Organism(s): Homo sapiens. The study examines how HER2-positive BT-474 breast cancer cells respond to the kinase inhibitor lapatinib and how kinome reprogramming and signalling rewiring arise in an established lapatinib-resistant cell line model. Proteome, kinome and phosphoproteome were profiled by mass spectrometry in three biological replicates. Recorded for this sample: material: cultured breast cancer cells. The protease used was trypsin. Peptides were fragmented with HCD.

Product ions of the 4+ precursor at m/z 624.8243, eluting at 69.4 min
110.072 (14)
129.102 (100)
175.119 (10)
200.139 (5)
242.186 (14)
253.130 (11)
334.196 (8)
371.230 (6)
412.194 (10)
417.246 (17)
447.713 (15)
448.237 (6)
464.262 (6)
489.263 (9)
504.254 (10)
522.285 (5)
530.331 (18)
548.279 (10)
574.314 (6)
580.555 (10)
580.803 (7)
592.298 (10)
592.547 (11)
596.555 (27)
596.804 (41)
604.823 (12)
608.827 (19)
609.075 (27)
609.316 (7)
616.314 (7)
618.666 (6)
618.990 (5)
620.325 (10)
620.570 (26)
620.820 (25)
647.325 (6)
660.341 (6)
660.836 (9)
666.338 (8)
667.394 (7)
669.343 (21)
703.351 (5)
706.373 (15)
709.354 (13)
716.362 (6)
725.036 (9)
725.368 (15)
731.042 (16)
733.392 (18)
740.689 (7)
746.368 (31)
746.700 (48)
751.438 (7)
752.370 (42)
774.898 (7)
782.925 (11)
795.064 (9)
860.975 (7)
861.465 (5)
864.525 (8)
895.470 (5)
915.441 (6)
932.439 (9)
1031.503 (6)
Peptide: LKEEM(+15.99)EGVVKELAENNHILER
Estimated confidence: 0.99
Modifications: oxidation on M5 | Theoretical neutral mass: 2495.2690 Da | Residues whose order the peaks leave open: M5-E6, G7-V8, A13-E14, L19-E20
Peak annotations:
imm. H	110.072
y1	175.119
b2	242.186
y5++	334.196
b3	371.230
y3	417.246
y7++	448.237
y12+++	489.263
y8-NH3++	504.254
y13+++	522.285
y4	530.331
y9++	548.279
y15+++	574.314
y20++++	596.555
y20++++ isotope	596.804
y10++	604.823
p-CH4SO++++	608.827
p-CH4SO++++ isotope	609.075
p-H2O++++	620.325
p-NH3++++	620.570
p-NH3++++ isotope	620.820
y11-H2O++	660.341
y11-NH3++	660.836
y17+++	666.338
y5	667.394
y11++	669.343
y18+++	709.354
y12++	733.392
y19+++	752.370
y13++	782.925
y20+++	795.064
y15++	860.975
y7	895.470
b16++	915.441
b8	932.439
b9	1031.503